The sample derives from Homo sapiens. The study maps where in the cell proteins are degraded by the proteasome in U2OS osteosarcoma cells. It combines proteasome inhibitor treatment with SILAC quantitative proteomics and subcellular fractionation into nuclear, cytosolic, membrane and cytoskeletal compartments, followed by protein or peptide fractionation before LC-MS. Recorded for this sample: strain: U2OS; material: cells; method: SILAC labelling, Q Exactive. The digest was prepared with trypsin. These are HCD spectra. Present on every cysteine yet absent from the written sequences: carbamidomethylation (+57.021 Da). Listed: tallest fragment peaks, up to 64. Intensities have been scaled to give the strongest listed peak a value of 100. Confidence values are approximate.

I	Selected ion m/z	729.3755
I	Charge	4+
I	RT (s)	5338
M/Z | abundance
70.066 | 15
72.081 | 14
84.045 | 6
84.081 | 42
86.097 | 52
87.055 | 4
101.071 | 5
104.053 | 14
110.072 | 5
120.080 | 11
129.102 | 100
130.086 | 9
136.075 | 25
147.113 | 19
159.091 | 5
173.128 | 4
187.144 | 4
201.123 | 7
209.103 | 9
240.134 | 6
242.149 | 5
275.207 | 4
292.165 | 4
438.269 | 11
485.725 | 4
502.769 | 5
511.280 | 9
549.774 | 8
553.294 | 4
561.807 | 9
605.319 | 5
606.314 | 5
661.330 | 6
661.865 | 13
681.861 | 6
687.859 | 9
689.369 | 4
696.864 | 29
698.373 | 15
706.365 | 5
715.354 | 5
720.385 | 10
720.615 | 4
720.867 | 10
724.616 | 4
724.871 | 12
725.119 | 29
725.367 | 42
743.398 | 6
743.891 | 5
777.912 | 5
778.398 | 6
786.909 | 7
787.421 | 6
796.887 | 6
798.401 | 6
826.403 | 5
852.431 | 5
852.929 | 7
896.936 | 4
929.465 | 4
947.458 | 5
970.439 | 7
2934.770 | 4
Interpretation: KEFRKNFATSLYSMIKGDTSGDYKK 99%
Chemical formula: C130H204N34O40S; Calculated monoisotopic mass: 2913.4695 Da; Mass error: +1.2 ppm; Backbone bonds with an ion: 15 of 24; Protein: Annexin A5 (ANXA5, P08758); Protein's organism: Homo sapiens; Stretches of unproven order: E2-A8, G17-D18, T19-G21
Fragment matches: 147.113 (y1), 275.207 (y2), 438.269 (y3), 553.294 (y4), 798.401 (y7), 970.439 (y9), 485.725 (y9++), 549.774 (y10++), 606.314 (y11++), 715.354 (y13++), 796.887 (y14++), 896.936 (y16++), 947.458 (y17++), 929.465 (y24+++), 511.280 (b8++), 561.807 (b9++), 605.319 (b10++), 661.865 (b11++), 743.398 (b12++), 786.909 (b13++), 852.431 (b14++), 706.365 (b18+++), 826.403 (b22+++), 129.102 (y1-H2O), 130.086 (y1-NH3), 240.134 (b2-H2O), 502.769 (b8-NH3++), 777.912 (b13-H2O++), 778.398 (b13-NH3++), 724.871 (precursor-H2O++++), 725.119 (precursor-NH3++++), 173.128 (SL-CO internal), 201.123 (SL internal), 292.165 (YK internal), 84.045 (immonium E-H2O), 84.081 (immonium K-NH3), 86.097 (immonium L/I), 87.055 (immonium N), 104.053 (immonium M), 120.080 (immonium F), 136.075 (immonium Y), 725.367 (precursor-NH3++++ M+1), 852.929 (b14++ M+1)